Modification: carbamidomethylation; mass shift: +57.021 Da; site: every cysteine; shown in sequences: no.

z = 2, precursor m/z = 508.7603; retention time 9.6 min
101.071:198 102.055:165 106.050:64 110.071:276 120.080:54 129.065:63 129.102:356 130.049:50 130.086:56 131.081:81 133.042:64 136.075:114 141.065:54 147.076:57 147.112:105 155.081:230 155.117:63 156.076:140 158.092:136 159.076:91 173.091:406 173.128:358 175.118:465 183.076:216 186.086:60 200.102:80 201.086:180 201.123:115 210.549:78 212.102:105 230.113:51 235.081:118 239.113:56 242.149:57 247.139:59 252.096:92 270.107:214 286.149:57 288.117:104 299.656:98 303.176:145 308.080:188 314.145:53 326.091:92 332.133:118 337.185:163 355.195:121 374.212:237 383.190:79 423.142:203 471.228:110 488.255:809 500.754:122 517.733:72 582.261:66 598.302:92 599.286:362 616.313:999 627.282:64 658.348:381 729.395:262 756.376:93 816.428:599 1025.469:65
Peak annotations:
y1: 175.118
y2: 303.176
y3: 374.212
y4: 488.255
y5: 616.313
y6: 729.395
y7: 816.428
b2: 201.086
b3: 288.117
y1-NH3: 158.092
y2-NH3: 286.149
y4-NH3: 471.228
y5-NH3: 599.286
b2-H2O: 183.076
b3-H2O: 270.107
b4-H2O: 383.190
a1: 102.055
a2: 173.091
AS-CO internal: 131.081
AS-H2O internal: 141.065
AS internal: 159.076
SL-CO internal: 173.128
NA internal: 186.086
AQ internal: 200.102
SL internal: 201.123
LQ internal: 242.149
QNA internal: 314.145
imm. Q: 101.071
Possible sequences:
1. EASLQNAQR (confidence 0.99)
Modified residues: none
Molecular formula: C40H69N15O16
Calculated monoisotopic mass: 1015.5047 Da
Precursor mass error: +1.4 ppm
Cleavages seen: 7 of 8
Protein match: Major antigen-like (LOC116302485, A0A6P8ILG1)
Cleavage: one end was not made by the enzyme
Order taken from the database: E1-A2

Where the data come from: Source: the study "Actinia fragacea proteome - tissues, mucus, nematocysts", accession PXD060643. The analysed material came from Actinia fragacea. Sample conditions: extract: SDT buffer protein extract, trypsin digest. Digestion enzyme: trypsin. Mass spectrometer used: Q Exactive HF.